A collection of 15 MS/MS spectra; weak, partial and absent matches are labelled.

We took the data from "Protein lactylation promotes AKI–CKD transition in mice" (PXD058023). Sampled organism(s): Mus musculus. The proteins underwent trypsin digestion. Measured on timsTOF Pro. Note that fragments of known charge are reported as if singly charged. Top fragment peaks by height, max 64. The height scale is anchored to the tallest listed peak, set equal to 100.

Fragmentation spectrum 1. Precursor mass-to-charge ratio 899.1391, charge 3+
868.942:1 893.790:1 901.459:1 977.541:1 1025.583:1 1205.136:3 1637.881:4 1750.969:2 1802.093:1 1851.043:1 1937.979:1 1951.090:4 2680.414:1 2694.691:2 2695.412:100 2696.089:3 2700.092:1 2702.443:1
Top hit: SK(lac)DDQVTVIGAGVTLHEALAAAESLK (prob. 40%)
Matched peaks: 1025.58 is y21++ | 1637.88 is y17 | 1750.97 is y18 | 1951.09 is y20 | 2695.41 is parent

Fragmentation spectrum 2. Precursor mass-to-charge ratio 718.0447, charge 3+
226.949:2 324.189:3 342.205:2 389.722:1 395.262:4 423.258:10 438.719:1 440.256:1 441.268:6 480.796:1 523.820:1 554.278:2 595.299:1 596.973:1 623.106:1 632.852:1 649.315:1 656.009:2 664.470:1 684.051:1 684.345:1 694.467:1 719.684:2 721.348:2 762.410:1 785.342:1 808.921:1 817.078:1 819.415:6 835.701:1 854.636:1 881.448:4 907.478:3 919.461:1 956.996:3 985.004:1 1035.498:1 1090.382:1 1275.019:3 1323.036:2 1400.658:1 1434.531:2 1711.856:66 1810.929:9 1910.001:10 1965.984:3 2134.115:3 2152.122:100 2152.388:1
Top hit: ELVVPK(hib)HVMDVVDEELSK (prob. 40%)
Matched peaks: 324.19 is b3-H2O | 342.21 is b3 | 423.26 is b4-H2O | 441.27 is b4 | 819.42 is y7 | 1400.66 is y12 | 1711.86 is y14 | 1810.93 is y15 | 1910.00 is y16 | 2152.12 is parent

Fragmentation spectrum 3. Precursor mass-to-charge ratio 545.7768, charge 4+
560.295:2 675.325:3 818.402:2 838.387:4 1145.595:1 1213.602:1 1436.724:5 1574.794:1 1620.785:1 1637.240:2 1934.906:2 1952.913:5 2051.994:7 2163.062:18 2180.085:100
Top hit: KVEYSHGEVVK(hib)YDC(cam)KPR (prob. 30%) or K(hib)VEYSHGEVVKYDC(cam)KPR (prob. 5%)
Localization is not certain.
Matched peaks, taking the likeliest candidate: 560.30 is y4 | 675.33 is y5 | 838.39 is y6 | 1436.72 is y11 | 1620.79 is b13 | 1934.91 is y15-H2O | 1952.91 is y15 | 2051.99 is y16 | 2180.09 is parent

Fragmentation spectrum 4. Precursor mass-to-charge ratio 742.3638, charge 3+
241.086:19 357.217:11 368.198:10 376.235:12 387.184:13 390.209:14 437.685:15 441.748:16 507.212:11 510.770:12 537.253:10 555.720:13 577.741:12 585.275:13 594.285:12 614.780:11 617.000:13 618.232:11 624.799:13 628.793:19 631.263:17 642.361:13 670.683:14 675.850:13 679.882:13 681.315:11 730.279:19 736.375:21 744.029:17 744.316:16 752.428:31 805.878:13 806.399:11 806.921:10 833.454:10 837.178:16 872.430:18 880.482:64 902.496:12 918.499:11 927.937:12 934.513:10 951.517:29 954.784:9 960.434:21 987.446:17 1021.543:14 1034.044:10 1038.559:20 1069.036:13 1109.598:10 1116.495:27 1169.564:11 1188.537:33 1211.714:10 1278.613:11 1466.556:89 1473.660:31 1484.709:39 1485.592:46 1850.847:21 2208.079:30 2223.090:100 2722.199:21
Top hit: DKLDNC(cam)LQEASAQYK(hib)SLR (prob. 40%)
Matched peaks: 357.22 is b3 | 368.20 is y5-NH3++ | 510.77 is y8-H2O++ | 585.28 is b10-H2O++ | 628.79 is b11-H2O++ | 736.38 is parent-H2O+++ | 752.43 is y5 | 880.48 is y6 | 934.51 is y7-NH3 | 951.52 is y7 | 960.43 is b16-H2O++ | 987.45 is b8 | 1021.54 is y8-NH3 | 1038.56 is y8 | 1109.60 is y9 | 1116.50 is b9 | 1473.66 is b13 | 1850.85 is b15

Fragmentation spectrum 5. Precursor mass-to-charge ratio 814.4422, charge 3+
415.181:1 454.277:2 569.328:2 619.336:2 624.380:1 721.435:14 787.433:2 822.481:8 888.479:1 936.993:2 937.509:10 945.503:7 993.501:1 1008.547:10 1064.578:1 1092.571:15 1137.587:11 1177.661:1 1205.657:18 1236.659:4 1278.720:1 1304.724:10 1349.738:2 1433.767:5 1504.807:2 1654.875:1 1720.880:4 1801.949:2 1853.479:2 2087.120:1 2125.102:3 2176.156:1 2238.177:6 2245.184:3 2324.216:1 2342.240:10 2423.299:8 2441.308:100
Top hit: none found

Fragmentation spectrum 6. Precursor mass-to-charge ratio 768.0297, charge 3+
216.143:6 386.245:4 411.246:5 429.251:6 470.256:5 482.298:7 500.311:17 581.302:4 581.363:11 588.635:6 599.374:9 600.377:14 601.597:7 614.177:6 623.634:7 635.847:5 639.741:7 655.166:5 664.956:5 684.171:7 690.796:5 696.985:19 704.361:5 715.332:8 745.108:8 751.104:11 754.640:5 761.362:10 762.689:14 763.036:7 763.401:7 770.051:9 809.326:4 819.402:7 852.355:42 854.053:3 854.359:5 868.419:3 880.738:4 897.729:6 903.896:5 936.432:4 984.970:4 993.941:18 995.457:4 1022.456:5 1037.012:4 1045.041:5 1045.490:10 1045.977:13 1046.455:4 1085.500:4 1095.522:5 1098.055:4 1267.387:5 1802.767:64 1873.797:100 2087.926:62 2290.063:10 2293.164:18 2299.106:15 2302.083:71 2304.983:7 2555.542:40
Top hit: no confident match

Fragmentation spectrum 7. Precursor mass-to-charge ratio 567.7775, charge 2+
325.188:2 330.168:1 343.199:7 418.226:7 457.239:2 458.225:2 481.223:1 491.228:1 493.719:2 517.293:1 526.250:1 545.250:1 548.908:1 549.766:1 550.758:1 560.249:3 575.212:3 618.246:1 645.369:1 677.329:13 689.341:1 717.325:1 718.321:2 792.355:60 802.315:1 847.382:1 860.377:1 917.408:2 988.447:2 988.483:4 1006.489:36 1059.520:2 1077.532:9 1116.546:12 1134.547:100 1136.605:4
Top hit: GAK(hib)DC(cam)VEAAK (prob. 90%)
Calculated monoisotopic mass: 1133.5387 Da
Precursor error: +1.6 ppm
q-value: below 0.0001
Residues whose order the peaks leave open: E7-A8
Matched peaks: 325.19 is b3-H2O | 330.17 is y6-H2O++ | 343.20 is b3 | 418.23 is y4 | 458.23 is b4 | 517.29 is y5 | 618.25 is b5 | 677.33 is y6 | 717.33 is b6 | 792.36 is y7 | 917.41 is b8 | 988.45 is b9 | 988.48 is y8-H2O | 1006.49 is y8 | 1059.52 is y9-H2O | 1077.53 is y9 | 1134.55 is parent

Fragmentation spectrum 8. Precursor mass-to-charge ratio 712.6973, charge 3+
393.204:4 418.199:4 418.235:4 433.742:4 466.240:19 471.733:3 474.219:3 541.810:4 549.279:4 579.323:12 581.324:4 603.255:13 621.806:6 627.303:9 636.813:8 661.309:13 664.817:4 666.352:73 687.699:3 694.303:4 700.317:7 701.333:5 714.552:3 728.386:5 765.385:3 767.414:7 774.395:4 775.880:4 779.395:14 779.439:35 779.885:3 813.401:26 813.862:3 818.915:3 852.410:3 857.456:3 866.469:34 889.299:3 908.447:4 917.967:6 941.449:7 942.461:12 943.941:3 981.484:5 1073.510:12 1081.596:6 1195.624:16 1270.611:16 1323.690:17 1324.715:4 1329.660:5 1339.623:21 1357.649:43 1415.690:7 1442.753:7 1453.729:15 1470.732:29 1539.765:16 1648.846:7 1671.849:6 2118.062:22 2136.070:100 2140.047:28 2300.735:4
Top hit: KEETDPLQDK(hib)SISLYQR (prob. 90%)
Calculated monoisotopic mass: 2135.0746 Da
Precursor error: -2.1 ppm
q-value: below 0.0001
Residues whose order the peaks leave open: K1-T4, D9-K10, Y15-Q16
Matched peaks: 433.74 is y7++ | 466.24 is y3 | 579.32 is y4 | 603.26 is b5 | 627.30 is b10-NH3++ | 666.35 is y5 | 700.32 is b6 | 767.41 is y12++ | 779.40 is b13++ | 779.44 is y6 | 813.40 is b7 | 866.47 is y7 | 908.45 is b15-H2O++ | 941.45 is b8 | 981.48 is b16++ | 1195.62 is y9 | 1270.61 is b10 | 1323.69 is y10 | 1339.62 is b11-H2O | 1357.65 is b11 | 1470.73 is b12 | 1539.77 is b13-H2O | 1648.85 is y13 | 2136.07 is parent

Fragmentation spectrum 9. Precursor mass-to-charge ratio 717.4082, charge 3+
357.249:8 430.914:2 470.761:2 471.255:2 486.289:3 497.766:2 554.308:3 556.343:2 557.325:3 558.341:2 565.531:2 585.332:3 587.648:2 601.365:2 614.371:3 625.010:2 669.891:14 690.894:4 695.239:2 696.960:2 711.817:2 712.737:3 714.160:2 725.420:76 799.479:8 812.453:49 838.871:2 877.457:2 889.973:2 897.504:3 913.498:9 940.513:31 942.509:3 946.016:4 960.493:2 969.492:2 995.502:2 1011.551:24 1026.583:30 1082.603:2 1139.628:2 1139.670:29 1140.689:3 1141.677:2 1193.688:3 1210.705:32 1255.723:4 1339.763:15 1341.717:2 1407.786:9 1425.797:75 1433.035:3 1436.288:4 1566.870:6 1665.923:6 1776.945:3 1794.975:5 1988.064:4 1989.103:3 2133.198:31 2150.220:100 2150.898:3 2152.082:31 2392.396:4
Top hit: KVNEIK(hib)DILAQSPAAEPLK (prob. 85%)
Calculated monoisotopic mass: 2149.1994 Da
Precursor error: +1.6 ppm
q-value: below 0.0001
Residues whose order the peaks leave open: K1-E4, K6-D7, P13-A14, L18-K19
Matched peaks: 357.25 is y3 | 470.76 is y9++ | 471.26 is b4 | 486.29 is y4 | 497.77 is y10-NH3++ | 554.31 is y11-NH3++ | 557.33 is y5 | 669.89 is b11++ | 725.42 is y7 | 812.45 is y8 | 913.50 is b7 | 940.51 is y9 | 946.02 is b17++ | 1011.55 is y10 | 1026.58 is b8 | 1139.67 is b9 | 1193.69 is b10-NH3 | 1210.71 is b10 | 1407.79 is b12-H2O | 1425.80 is b12 | 1566.87 is y14 | 1776.95 is b16-NH3 | 2150.22 is parent

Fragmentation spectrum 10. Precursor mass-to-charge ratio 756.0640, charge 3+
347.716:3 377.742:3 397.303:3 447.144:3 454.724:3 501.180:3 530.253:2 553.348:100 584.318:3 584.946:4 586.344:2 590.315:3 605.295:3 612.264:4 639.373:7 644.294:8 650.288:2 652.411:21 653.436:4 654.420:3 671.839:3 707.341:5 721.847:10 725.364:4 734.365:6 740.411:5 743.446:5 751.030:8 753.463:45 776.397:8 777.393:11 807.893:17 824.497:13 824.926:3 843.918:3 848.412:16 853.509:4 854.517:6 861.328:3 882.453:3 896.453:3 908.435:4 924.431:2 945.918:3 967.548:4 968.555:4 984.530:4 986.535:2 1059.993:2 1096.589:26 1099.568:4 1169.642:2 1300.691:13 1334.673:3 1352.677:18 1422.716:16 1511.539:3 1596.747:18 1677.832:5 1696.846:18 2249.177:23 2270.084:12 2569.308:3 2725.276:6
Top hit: PVIDK(hib)TLNEADC(cam)ATVPPAIR (prob. 90%)
Calculated monoisotopic mass: 2265.1675 Da
Precursor error: +1.2 ppm
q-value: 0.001
Residues whose order the peaks leave open: P1-K5, T6-L7, P16-R20
Matched peaks: 553.35 is y5 | 584.32 is b10++ | 639.37 is b5 | 652.41 is y6 | 707.34 is y13++ | 721.85 is b12++ | 753.46 is y7 | 807.89 is b14++ | 824.50 is y8 | 848.41 is b15-H2O++ | 853.51 is b7 | 967.55 is b8 | 968.56 is b8 M+1 | 984.53 is y9 | 1096.59 is b9 | 1099.57 is y10 | 1596.75 is b14-H2O

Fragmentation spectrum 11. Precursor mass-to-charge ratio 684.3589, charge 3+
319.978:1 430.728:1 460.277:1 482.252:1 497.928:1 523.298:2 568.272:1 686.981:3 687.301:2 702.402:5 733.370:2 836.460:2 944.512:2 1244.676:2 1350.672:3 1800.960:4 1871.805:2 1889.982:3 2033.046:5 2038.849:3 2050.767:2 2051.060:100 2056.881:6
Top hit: YSEALKDAQEK(hib)LELAEK (prob. 40%)
Matched peaks: 460.28 is y4 | 523.30 is y8++ | 568.27 is b10++ | 702.40 is y6 | 836.46 is y14++ | 944.51 is y16++ | 1244.68 is y10 | 1800.96 is y15 | 2051.06 is parent

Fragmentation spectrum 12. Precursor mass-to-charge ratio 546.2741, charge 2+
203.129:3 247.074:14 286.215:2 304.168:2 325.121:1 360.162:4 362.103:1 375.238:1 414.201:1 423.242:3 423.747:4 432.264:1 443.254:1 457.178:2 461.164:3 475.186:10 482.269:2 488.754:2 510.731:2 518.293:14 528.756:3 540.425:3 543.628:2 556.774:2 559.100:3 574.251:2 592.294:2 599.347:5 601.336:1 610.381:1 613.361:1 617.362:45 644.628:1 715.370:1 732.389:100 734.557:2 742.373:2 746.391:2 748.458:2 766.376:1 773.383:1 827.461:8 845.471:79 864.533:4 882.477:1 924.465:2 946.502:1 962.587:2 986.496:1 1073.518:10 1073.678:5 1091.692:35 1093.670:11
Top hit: DMLDVK(hib)ER (prob. 85%)
Calculated monoisotopic mass: 1090.5329 Da
Precursor error: +0.7 ppm
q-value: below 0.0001
Residues whose order the peaks leave open: K6-R8
Matched peaks: 247.07 is b2 | 360.16 is b3 | 423.24 is y6++ | 457.18 is b4-H2O | 475.19 is b4 | 488.75 is y7++ | 518.29 is y3 | 574.25 is b5 | 599.35 is y4-H2O | 617.36 is y4 | 715.37 is y5-NH3 | 732.39 is y5 | 827.46 is y6-H2O | 845.47 is y6

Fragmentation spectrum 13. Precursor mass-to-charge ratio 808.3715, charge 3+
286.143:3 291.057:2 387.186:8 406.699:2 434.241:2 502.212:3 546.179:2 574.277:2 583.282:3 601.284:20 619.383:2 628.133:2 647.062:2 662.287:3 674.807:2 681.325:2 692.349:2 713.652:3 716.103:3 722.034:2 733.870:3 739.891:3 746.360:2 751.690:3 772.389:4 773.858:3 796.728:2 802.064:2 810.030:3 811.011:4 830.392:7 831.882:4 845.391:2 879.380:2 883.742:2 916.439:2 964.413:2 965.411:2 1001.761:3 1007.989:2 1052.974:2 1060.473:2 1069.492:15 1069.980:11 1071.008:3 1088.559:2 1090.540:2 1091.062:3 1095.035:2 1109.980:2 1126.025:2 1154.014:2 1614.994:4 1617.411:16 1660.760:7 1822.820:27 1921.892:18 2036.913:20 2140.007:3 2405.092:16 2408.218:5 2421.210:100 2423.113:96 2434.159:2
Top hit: DGLTDVYNK(lac)IHMGNC(cam)AENTAK (prob. 35%)
Matched peaks: 286.14 is b3 | 387.19 is b4 | 502.21 is b5 | 583.28 is b6-H2O | 601.28 is b6 | 830.39 is y14++ | 964.41 is y9 | 965.41 is y9 M+1 | 1052.97 is b18++ | 1060.47 is y18-H2O++ | 1069.49 is y18++ | 1126.03 is y19++ | 1822.82 is y15 | 1921.89 is y16 | 2036.91 is y17

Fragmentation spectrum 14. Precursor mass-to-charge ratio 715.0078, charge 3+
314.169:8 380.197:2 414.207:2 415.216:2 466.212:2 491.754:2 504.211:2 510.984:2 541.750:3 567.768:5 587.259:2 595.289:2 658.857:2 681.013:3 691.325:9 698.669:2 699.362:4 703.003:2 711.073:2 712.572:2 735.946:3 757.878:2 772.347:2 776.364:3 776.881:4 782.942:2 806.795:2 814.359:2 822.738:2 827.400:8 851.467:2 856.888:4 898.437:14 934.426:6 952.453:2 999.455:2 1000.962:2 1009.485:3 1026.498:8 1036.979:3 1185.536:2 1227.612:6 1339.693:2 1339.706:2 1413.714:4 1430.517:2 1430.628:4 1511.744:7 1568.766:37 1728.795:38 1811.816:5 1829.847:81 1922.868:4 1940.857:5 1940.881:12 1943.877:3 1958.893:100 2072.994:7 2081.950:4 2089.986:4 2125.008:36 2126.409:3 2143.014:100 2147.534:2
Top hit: ALETC(cam)GGDLK(lac)QAEDWLHK (prob. 90%)
Calculated monoisotopic mass: 2142.0052 Da
Precursor error: -1.7 ppm
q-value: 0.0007
Residues whose order the peaks leave open: G7-D8, L9-K10, E13-K18
Matched peaks: 314.17 is b3 | 414.21 is y6++ | 415.22 is b4 | 504.21 is internal LETC(cam) | 691.33 is y17+++ | 776.36 is y13-NH3++ | 827.40 is y6 | 898.44 is y7 | 1009.49 is y8-NH3 | 1026.50 is y8 | 1339.71 is y10 | 1511.74 is y12 | 1568.77 is y13 | 1728.80 is y14 | 1811.82 is y15-H2O | 1829.85 is y15 | 1940.88 is y16-H2O | 1958.89 is y16 | 2143.01 is parent

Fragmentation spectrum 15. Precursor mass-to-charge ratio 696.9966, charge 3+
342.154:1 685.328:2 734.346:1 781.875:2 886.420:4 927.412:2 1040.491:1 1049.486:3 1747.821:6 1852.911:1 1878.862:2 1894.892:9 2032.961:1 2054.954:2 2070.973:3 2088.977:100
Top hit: GHFWVGNELYC(cam)EK(hib)HAR (prob. 35%)
Matched peaks: 342.15 is b3 | 886.42 is y6 | 927.41 is b8 | 1040.49 is b9 | 1049.49 is y7 | 1747.82 is y13 | 1894.89 is y14 | 2088.98 is parent